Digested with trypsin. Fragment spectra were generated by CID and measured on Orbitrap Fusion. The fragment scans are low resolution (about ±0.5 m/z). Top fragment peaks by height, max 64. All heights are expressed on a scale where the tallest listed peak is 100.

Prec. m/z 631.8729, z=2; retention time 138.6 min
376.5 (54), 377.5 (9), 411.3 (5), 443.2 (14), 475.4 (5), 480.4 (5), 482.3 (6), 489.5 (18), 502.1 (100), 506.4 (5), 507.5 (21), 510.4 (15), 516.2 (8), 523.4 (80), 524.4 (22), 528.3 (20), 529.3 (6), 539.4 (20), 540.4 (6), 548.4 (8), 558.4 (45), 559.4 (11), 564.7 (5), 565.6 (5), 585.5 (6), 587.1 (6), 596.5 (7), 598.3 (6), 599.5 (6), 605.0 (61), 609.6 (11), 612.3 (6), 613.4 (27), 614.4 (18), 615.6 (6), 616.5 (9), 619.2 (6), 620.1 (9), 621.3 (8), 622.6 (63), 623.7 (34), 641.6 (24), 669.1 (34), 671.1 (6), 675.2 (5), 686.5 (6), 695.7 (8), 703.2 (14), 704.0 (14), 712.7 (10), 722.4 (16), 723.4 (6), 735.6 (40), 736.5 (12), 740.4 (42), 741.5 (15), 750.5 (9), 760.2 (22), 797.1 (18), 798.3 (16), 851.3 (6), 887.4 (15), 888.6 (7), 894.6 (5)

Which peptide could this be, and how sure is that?
EMPAVLVFK[TMT6plex], 0.98

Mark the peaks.
376.5 [y1], 377.5 [y1 iso1], 411.3 [b4-18], 502.1 [y7^2], 506.4 [y2-17], 510.4 [b5-18], 523.4 [y2], 524.4 [y2 iso1], 528.3 [b5], 529.3 [b5 iso1], 622.6 [y3], 623.7 [y3 iso1], 722.4 [b7-18], 723.4 [b7-18 iso1], 735.6 [y4], 736.5 [y4 iso1], 740.4 [b7], 741.5 [b7 iso1], 887.4 [b8]

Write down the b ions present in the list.
b5, b7 and b8.